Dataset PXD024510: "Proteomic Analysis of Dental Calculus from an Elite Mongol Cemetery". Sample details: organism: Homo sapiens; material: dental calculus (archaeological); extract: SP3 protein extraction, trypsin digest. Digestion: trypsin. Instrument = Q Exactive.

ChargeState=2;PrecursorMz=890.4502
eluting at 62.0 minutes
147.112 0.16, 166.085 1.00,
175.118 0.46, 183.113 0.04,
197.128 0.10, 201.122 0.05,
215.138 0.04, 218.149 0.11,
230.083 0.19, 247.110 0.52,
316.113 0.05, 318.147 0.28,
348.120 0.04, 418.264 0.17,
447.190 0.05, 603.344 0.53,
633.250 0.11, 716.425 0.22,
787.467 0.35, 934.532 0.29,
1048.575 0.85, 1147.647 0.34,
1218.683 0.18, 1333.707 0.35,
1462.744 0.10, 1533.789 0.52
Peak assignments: y1 +K at 147.11, y2 +A at 218.15, y4 +SL at 418.26, y6 +GQ at 603.34, y7 +L at 716.43, y8 +A at 787.47, y9 +F at 934.53, y10 +N at 1048.58, y11 +V at 1147.65, y12 +A at 1218.68, y13 +D at 1333.71, y14 +E at 1462.74, y15 +A at 1533.79, b2 +VM[+15.9949] at 247.11, b3 +A at 318.15, b4 +E at 447.19, b6 +DA at 633.25, y2-NH3 at 201.12, b2-CH4SO at 183.11, AED internal at 316.11, M[+15.9949]AE internal at 348.12
Peptide: VM[+15.9949]AEDAVNFALGQSLAK 99%
PTMs: oxidation on M2 | Molecular formula: C77H126N20O26S | Mass error: -0.8 ppm | Matched intensity: 75% | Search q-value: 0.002 | Order taken from the database: V1-M2, G12-Q13, S14-L15